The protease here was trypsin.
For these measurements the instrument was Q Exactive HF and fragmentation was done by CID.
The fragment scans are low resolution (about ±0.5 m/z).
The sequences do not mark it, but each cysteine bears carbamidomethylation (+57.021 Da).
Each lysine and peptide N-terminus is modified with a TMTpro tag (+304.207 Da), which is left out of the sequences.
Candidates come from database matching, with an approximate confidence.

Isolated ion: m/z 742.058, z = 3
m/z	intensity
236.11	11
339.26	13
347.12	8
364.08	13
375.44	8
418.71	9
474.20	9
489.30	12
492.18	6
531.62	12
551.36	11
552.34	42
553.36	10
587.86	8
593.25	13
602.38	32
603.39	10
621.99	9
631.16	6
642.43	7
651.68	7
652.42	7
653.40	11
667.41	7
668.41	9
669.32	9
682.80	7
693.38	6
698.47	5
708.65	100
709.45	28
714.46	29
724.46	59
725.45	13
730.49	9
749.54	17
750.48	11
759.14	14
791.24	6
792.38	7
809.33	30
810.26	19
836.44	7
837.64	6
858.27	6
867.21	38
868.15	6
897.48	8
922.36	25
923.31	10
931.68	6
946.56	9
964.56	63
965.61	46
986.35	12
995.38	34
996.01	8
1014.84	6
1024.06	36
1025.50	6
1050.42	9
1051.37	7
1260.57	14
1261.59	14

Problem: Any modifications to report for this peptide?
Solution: No, none to report.

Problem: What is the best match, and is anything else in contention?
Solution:
1) AILFSQPLQITDTQQGC (0.99)

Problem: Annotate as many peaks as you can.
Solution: y(2) at 236.11; y(3)-NH3 at 347.12; y(3) at 364.08; b(5)^2 at 418.71; y(4)-H2O at 474.20; b(2) at 489.30; y(4) at 492.18; b(8)^2 at 587.86; y(5) at 593.25; b(3) at 602.38; b(3) isotope at 603.39; b(10)^2 at 708.65; b(4) at 749.54; b(4) isotope at 750.48; b(11)^2 at 759.14; y(7)-H2O at 791.24; y(7) at 809.33; y(7) isotope at 810.26; b(5) at 836.44; b(13)^2 at 867.21; y(8) at 922.36; y(8) isotope at 923.31; b(6)-H2O at 946.56; b(6) at 964.56; b(6) isotope at 965.61; b(15)^2 at 995.38; b(16)^2 at 1024.06; y(9) at 1050.42; y(9) isotope at 1051.37; y(11) at 1260.57